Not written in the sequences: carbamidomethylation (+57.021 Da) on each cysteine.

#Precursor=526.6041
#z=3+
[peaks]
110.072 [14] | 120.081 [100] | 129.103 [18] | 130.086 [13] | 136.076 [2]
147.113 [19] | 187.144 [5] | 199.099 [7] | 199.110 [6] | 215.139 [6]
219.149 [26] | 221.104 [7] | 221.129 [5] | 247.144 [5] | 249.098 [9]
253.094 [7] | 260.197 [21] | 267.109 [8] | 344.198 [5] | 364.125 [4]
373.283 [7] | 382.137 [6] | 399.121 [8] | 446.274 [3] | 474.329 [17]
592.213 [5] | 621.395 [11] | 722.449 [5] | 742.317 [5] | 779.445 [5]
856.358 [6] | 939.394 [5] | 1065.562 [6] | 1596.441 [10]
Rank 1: FVEHDGGNTFTILK (99%)
Modifications: none
Precursor error: +1.2 ppm
Intensity explained: 84%
Cleavages seen: 9 of 13
Cleavage: one end was not made by the enzyme
Residues the ladder does not order: F1-V2, E3-H4, D5-G7
Annotation:
110.072 immonium H
120.081 immonium F
129.103 y1-H2O
130.086 y1-NH3
147.113 y1
187.144 y3 2+
215.139 internal TI
219.149 a2
247.144 b2
249.098 internal EH-H2O
253.094 internal HD
260.197 y2
267.109 internal EH
364.125 internal EHD-H2O
373.283 y3
382.137 internal EHD
474.329 y4
621.395 y5
722.449 y6
742.317 b7
856.358 b8
939.394 b9-H2O
1065.562 y10

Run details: The material is from Rattus norvegicus. Recorded for this sample: method: nanoLC-MS/MS, data-dependent acquisition, label-free. Enzyme: trypsin.